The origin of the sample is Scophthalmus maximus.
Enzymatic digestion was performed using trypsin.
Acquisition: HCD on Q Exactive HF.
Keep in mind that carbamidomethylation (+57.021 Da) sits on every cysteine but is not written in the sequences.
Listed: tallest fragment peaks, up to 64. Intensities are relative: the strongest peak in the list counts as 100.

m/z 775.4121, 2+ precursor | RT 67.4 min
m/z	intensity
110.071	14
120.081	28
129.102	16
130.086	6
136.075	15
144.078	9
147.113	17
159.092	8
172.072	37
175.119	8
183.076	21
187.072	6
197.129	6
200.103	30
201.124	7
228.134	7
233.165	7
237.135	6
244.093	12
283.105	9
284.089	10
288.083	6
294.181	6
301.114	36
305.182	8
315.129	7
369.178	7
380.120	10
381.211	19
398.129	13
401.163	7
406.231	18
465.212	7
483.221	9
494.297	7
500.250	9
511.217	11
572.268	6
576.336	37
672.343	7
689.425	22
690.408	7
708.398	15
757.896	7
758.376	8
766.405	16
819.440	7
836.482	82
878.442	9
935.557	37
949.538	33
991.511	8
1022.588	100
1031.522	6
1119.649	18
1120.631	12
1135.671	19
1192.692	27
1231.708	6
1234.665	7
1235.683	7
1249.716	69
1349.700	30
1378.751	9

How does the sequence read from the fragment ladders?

The 2+ precursor ion, m/z 775.4121, has neutral mass 1548.810 Da.

y series read C-terminus first; origin at water plus a proton (19.018):
y1 147.113: +128.095 = K
y3 305.182: +158.069 = maybe A + S, or G + T; order not shown
y4 406.231: +101.049 = T
y6 576.336: +170.105 = maybe A + V, or G + L/I; order not shown
y7 689.425: +113.089 = L/I
y8 836.482: +147.057 = F
y9 935.557: +99.075 = V
y10 1022.588: +87.031 = S
y11 1135.671: +113.083 = L/I
y12 1192.692: +57.021 = G
y13 1249.716: +57.024 = G
y14 1378.751: +129.035 = E
MH+ - last y ion: 171.07 = maybe G + N; order not shown

b ions read from the N-terminal end; the starting point is a proton (1.007):
b2 172.072: +171.065 = maybe G + N; order not shown
b3 301.114: +129.042 = E
b(n) 1031.522: +730.408 = a stretch that the mass alone does not identify

From b 1031.522, y 576.336 and the neutral mass: 57.03 = G
From b 1031.522, y 406.231 and the neutral mass: 113.07 = L/I

From these steps alone: <gap 171.065>EGGLSVFLGLT<gap 158.069>K. Read L as L or I.

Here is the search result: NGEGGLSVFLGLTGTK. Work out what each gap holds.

- NG: calculated 171.064, observed 171.065
- GT: calculated 158.069, observed 158.069
Total: 1548.815 Da calculated, 1548.810 Da from the precursor.

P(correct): 99%
Assigned peaks: y10 at 1022.588 | y8 at 836.482 | y13 at 1249.716 | y6 at 576.336 | b2 at 172.072 | y9 at 935.557 | b3 at 301.114 | immonium F at 120.081 | y12 at 1192.692 | y7 at 689.425 | y11 at 1135.671 | y4 at 406.231 | y1 at 147.113 | prec-18^2 at 766.405 | y1-18 at 129.102 | b5-17 at 398.129 | internal GEG at 244.093 | b6-17 at 511.217 | b3-17 at 284.089 | a2 at 144.078 | b3-18 at 283.105 | y14 at 1378.751 | y3 at 305.182 | internal GGL at 228.134 | internal LS at 201.124 | y1-17 at 130.086 | y13-18 at 1231.708 | b11 at 1031.522 | internal GE at 187.072